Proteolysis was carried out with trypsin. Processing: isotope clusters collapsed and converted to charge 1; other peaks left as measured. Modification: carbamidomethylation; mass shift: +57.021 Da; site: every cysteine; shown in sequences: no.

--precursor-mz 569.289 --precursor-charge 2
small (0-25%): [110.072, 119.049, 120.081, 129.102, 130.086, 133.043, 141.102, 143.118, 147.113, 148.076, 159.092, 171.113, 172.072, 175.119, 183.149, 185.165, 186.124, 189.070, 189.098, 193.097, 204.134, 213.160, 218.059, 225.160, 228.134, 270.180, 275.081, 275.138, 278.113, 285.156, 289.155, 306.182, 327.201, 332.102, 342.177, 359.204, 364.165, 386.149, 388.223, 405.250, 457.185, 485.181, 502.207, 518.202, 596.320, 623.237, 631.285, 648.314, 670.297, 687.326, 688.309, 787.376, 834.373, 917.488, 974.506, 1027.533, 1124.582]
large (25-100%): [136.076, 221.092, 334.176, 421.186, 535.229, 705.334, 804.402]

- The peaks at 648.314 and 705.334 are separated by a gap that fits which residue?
  Observed 57.020, residue mass 57.021, matched to glycine (G).

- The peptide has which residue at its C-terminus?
  Lysine, i.e. K.

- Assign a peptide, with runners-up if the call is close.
  1. YGLVGLNGCGK	almost certain, 99%

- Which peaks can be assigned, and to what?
  147.113 y1 +K
204.134 y2 +G
364.165 y3 +C
421.186 y4 +G
535.229 y5 +N
648.314 y6 +L
705.334 y7 +G
804.402 y8 +V
917.488 y9 +L
974.506 y10 +G
221.092 b2 +YG
334.176 b3 +L
129.102 y1-18
130.086 y1-17
186.124 y2-18
518.202 y5-17
631.285 y6-17
688.309 y7-17
787.376 y8-17
193.097 a2
306.182 a3
143.118 int GL-28
171.113 int GL
172.072 int NG
185.165 int LV-28
213.160 int LV
218.059 int GC
228.134 int LN
270.180 int GLV
275.081 int GCG
285.156 int GLN
327.201 int GLVG
332.102 int NGC
342.177 int GLNG
133.043 C(cam) immonium
136.076 Y immonium